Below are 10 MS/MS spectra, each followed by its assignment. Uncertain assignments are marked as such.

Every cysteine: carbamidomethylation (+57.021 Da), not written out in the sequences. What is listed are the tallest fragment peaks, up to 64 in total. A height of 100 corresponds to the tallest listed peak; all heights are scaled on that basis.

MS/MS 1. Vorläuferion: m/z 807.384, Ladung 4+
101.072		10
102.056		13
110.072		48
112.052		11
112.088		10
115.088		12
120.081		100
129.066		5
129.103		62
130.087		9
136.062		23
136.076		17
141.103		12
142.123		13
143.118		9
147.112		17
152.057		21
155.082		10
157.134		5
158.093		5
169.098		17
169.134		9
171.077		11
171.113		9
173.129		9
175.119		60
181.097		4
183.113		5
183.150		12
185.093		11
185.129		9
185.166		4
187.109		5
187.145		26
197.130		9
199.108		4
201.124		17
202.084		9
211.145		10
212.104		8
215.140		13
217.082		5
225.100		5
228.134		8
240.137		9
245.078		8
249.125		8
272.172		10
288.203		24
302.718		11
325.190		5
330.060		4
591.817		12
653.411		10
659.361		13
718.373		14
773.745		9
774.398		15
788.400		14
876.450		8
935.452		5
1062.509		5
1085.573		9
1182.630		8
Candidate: ITSNNGQPSDRPPHFQTS(ph)PPTLDFSHLR
Probability correct: 60%
Runners-up: ITSNNGQPSDRPPHFQT(ph)SPPTLDFSHLR - 10%; ITSNNGQPS(ph)DRPPHFQTSPPTLDFSHLR - 10%; ITS(ph)NNGQPSDRPPHFQTSPPTLDFSHLR - 10%
Too few site-determining ions to place the modification firmly.
From protein: Hst3p (nst-4, Q7S386); Position in protein: 124-151
Ions assigned (top candidate): F immonium = 120.081, y1 = 175.119, H immonium = 110.072, a2 = 187.145, y2 = 288.203, y6 = 774.398, b2 = 215.140, y5 = 659.361, y10^2+ = 591.817, Q immonium = 101.072, R-17 immonium = 112.088, y9 = 1085.573, b2-18 = 197.130, y10 = 1182.630, y1-17 = 158.093

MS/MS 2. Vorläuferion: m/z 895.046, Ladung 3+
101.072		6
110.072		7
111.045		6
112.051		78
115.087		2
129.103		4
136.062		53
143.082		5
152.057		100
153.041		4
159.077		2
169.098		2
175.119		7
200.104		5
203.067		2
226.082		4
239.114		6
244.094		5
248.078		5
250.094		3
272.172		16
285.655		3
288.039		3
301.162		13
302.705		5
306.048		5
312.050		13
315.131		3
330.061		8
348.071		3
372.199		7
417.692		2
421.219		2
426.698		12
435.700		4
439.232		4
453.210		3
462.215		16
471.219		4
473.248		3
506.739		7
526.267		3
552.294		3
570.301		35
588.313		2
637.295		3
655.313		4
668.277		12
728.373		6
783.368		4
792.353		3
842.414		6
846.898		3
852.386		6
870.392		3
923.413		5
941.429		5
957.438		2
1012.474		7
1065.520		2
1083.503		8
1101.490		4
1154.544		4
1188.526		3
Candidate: HTSISEQSAAAAQDSGSDNGTPTAGS(ph)R
Probability correct: 98%
From protein: RanBD1 domain-containing protein (NCU16888, V5IPH6); Position in protein: 36-62; Residues the ladder does not order: H1-T2, S3-I4, Q13-T21, P22-S26
Ions assigned: y6-98 = 570.301, b9-18^2+ = 462.215, y3-98 = 301.162, b8-18^2+ = 426.698, y6 = 668.277, b11 = 1083.503, y4-98 = 372.199, b10^2+ = 506.739, b10 = 1012.474, y1 = 175.119, H immonium = 110.072, y8-98 = 728.373, b2 = 239.114, y9-98 = 842.414, b8-18 = 852.386, Q immonium = 101.072, b9 = 941.429, b9-18 = 923.413, b12 = 1154.544, b8^2+ = 435.700, b7 = 783.368, y12-98 = 1101.490, b6 = 655.313, b9^2+ = 471.219, b4 = 439.232, b8 = 870.392, y6-98^2+ = 285.655, b6-18 = 637.295, int AQD = 315.131, y5-98 = 473.248, y13-98 = 1188.526, b5 = 526.267, y10-98 = 957.438, b4-18 = 421.219

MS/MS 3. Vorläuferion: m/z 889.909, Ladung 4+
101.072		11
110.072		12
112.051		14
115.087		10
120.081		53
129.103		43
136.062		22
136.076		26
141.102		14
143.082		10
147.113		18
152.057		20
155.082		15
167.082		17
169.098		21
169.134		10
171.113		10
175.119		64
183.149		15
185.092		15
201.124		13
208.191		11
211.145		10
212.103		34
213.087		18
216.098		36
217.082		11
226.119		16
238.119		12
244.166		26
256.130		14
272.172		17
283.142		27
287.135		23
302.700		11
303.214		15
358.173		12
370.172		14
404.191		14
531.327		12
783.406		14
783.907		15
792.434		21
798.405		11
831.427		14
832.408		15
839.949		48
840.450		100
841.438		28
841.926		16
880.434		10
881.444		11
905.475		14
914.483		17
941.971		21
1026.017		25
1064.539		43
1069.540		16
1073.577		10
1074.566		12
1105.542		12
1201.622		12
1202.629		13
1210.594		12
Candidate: SQAAAASGASS(ph)PAPNASPAPASSAYNKPYTGDVEKR
Probability correct: 50%
Runners-up: SQAAAAS(ph)GASSPAPNASPAPASSAYNKPYTGDVEKR - 20%; SQAAAASGAS(ph)SPAPNASPAPASSAYNKPYTGDVEKR - 15%
Too few site-determining ions to place the modification firmly.
From protein: Transcription elongation factor (NCU02563, Q7SHQ2); Position in protein: 88-123
Ions assigned (top candidate): y1 = 175.119, y9 = 1064.539, b2 = 216.098, int APN = 283.142, Y immonium = 136.076, y19^2+ = 1026.017, b3 = 287.135, y17^2+ = 941.971, y20^2+ = 1069.540, y2 = 303.214, int PNAS = 370.172, int ASP = 256.130, b4 = 358.173, int ASP-18 = 238.119, y23^2+ = 1210.594, y4 = 531.327, Q immonium = 101.072

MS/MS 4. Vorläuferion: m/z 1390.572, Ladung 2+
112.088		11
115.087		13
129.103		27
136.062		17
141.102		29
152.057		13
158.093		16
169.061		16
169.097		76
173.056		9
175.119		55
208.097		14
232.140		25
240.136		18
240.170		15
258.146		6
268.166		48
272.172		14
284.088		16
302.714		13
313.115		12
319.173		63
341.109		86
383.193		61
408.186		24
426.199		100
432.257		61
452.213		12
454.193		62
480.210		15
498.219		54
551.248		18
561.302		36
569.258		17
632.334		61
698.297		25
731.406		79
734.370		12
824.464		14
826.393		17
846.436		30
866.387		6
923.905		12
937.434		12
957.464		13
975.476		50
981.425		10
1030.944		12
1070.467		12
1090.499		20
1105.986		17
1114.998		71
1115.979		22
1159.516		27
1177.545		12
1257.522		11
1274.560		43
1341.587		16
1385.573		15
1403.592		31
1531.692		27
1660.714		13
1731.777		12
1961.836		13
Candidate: (pyro)-QGDGIPAVDDAEKEDS(ph)DEDVAELSGR
Probability correct: 99%
From protein: EamA domain-containing protein (NCU16770, V5IPY1); Position in protein: 272-297; Residues the ladder does not order: Q1-G2, A7-S16
Ions assigned: a5 = 426.199, b4 = 341.109, y7 = 731.406, int PA = 169.097, y21-98^2+ = 1114.998, y3 = 319.173, b5 = 454.193, int DGIP = 383.193, y4 = 432.257, y6 = 632.334, y1 = 175.119, int PAVDD = 498.219, y9 = 975.476, int GIP = 268.166, y12-98 = 1274.560, y5 = 561.302, y13-98 = 1403.592, y8 = 846.436, int PA-28 = 141.102, y14-98 = 1531.692, y11-98 = 1159.516, y2 = 232.140, y10 = 1090.499, b6 = 551.248, int EK-18 = 240.136, int PAVDDA = 569.258, precursor-98^2+ = 1341.587, b3 = 284.088, y1-17 = 158.093, b2 = 169.061, y15-98 = 1660.714, y18-98 = 1961.836, y9-18 = 957.464, y17-98^2+ = 923.905, y19-98^2+ = 1030.944, y16-98 = 1731.777, a4 = 313.115, R-17 immonium = 112.088, y18-98^2+ = 981.425, int GD = 173.056, y16-98^2+ = 866.387, int EK = 258.146

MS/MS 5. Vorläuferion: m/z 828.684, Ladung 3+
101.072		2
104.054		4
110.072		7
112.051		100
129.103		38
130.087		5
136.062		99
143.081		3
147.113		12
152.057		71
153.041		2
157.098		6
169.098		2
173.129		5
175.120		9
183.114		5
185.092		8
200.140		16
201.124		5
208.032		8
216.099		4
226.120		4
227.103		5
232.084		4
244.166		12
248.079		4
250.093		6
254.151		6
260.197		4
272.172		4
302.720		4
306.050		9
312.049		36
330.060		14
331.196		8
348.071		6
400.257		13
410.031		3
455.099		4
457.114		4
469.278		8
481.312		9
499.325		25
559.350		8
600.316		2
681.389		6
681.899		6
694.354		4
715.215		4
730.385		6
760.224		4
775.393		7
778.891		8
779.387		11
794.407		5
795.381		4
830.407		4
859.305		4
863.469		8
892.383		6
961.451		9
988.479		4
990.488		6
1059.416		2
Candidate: HDS(ph)QETVAATDMQSQSQTQSPK
Probability correct: 35%
Runners-up: HDSQET(ph)VAATDMQSQSQTQSPK - 20%
Too few site-determining ions to place the modification firmly.
Ions assigned (top candidate): y1-18 = 129.103, y2 = 244.166, y1 = 147.113, y3 = 331.196, y7 = 775.393, H immonium = 110.072, y3-18^2+ = 157.098, y9 = 990.488, y1-17 = 130.087, M immonium = 104.054, b7-18 = 859.305, b6-18 = 760.224, Q immonium = 101.072

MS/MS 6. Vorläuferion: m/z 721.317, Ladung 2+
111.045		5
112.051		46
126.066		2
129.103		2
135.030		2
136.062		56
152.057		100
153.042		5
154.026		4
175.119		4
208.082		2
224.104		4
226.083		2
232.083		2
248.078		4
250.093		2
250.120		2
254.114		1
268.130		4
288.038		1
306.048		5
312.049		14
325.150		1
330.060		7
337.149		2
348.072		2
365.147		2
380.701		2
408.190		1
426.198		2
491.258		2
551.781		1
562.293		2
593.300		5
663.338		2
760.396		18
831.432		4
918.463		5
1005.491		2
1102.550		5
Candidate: AST(ph)PSSAPTASSAAR
Probability correct: 95%
From protein: M protein, serotype 2.1 (NCU08962, Q7S7F2); Position in protein: 27-41; Residues the ladder does not order: A1-T3, S11-A14
Ions assigned: y8 = 760.396, y10 = 918.463, y12 = 1102.550, y13-98^2+ = 593.300, y9 = 831.432, y1 = 175.119, y11 = 1005.491, y8^2+ = 380.701, y5 = 491.258, b5-98 = 426.198, y7 = 663.338, y6 = 562.293, y12^2+ = 551.781

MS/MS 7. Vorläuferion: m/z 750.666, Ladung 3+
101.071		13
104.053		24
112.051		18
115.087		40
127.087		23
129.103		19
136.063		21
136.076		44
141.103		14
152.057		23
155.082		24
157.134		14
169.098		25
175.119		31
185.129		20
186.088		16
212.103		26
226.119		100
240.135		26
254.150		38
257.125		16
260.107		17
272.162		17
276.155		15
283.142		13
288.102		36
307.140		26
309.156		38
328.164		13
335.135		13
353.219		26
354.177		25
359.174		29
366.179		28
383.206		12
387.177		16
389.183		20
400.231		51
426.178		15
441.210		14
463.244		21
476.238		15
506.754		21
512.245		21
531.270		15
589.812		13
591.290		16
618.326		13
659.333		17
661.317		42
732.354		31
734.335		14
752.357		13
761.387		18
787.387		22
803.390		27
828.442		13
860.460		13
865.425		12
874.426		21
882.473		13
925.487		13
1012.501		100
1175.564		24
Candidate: S(ph)SMVGPPNPQYPQQQMPQR
Probability correct: 55%
Runners-up: SS(ph)MVGPPNPQYPQQQMPQR - 40%
Too few site-determining ions to place the modification firmly.
From protein: Vacuolar protein sorting-associated protein 27 (vps27, Q7RZJ2); Position in protein: 525-543
Ions assigned (top candidate): y8 = 1012.501, y3 = 400.231, Y immonium = 136.076, int PPN = 309.156, int VGP = 254.150, b3-98 = 288.102, y1 = 175.119, int GPPN = 366.179, int PQQ = 354.177, M immonium = 104.053, y9 = 1175.564, y6 = 787.387, y8^2+ = 506.754, int PQY = 389.183, y5 = 659.333, y4 = 531.270, Q immonium = 101.071, y3-17 = 383.206

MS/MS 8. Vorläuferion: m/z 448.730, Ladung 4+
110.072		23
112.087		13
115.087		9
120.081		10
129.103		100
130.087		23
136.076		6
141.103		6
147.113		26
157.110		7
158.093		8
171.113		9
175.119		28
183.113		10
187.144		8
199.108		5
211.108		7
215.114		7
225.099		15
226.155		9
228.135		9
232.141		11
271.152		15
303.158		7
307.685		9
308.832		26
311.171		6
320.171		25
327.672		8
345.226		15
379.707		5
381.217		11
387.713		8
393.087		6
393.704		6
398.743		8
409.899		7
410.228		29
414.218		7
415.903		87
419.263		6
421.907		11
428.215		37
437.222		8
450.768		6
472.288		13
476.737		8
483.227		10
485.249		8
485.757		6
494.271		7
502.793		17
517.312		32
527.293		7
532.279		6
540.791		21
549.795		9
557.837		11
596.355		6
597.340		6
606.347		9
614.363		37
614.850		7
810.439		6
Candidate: RNPDRFS(ph)PKPTALGR
Probability correct: 99%
From protein: Rad60/SUMO-like domain-containing protein (NCU07957, Q7S928); Position in protein: 187-201; Residues the ladder does not order: R1-N2, P3-D4, S7-K9, T11-A12
Ions assigned: y6 = 614.363, b7-98^2+ = 428.215, y5 = 517.312, y1 = 175.119, b5^2+ = 320.171, b9-98^2+ = 540.791, b2 = 271.152, y3 = 345.226, R-17 immonium = 112.087, y2 = 232.141, b4 = 483.227, F immonium = 120.081, y6^2+ = 307.685, y1-17 = 158.093, b8-98^2+ = 476.737, y1-18 = 157.110, y2-17 = 215.114, y6-18 = 596.355, b6^2+ = 393.704, y6-17 = 597.340

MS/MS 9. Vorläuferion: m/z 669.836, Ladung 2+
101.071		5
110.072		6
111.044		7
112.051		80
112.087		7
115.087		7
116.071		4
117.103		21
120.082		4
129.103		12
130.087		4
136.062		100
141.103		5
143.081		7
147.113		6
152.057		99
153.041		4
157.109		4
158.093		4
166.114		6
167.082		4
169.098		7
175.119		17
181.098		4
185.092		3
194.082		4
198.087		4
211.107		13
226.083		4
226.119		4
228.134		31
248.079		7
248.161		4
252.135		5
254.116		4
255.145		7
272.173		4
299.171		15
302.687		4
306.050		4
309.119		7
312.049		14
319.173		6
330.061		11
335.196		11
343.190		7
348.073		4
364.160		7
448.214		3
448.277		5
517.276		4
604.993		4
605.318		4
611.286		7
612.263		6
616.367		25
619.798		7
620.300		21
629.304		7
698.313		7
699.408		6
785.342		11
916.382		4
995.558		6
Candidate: VQAAATT(ph)PAISTK
Probability correct: 90%
Runners-up: VQAAAT(ph)TPAISTK - 10%
Too few site-determining ions to place the modification firmly.
From protein: General negative regulator of transcription subunit 4 (NCU04073, Q7RZE6); Position in protein: 936-948; Residues the ladder does not order: A4-T7, P8-A9
Ions assigned (top candidate): b2 = 228.134, y6 = 616.367, y12^2+ = 620.300, b3 = 299.171, b2-17 = 211.107, y1-18 = 129.103, y3 = 335.196, y7-98 = 699.408, y1 = 147.113, Q immonium = 101.071, y4 = 448.277, y2 = 248.161, y1-17 = 130.087

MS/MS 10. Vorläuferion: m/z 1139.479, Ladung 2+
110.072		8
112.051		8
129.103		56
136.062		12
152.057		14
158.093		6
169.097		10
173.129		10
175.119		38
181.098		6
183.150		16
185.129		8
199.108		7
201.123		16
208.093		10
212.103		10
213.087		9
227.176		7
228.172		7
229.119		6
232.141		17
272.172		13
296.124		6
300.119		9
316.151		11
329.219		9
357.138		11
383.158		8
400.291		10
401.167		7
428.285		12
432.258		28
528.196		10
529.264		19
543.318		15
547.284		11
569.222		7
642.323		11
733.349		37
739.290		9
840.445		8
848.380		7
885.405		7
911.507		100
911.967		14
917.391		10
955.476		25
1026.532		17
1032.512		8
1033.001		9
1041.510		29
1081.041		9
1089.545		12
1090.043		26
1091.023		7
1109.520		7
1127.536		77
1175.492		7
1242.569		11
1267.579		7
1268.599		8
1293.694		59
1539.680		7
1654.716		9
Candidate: KVTVDIS(ph)DDPIS(ph)DGEDTVGR
Probability correct: 99%
From protein: Myb transcription factor (NCU02315, V5ILL9); Position in protein: 202-221; Residues the ladder does not order: K1-V2, I6-S12, G14-E15, T17-V18
Ions assigned: y11-98 = 1127.536, y1 = 175.119, y7 = 733.349, y4 = 432.258, b9-98 = 955.476, y2 = 232.141, b5 = 543.318, b4 = 428.285, y5 = 547.284, y12-98 = 1242.569, int TVD = 316.151, a4 = 400.291, y9-98 = 917.391, b3 = 329.219, b8-98 = 840.445, y8 = 848.380, b2 = 228.172, y1-17 = 158.093

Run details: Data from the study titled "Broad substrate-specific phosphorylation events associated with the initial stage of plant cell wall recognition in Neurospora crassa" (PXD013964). Species: Neurospora crassa. Protease used: trypsin. Data acquired on Q Exactive.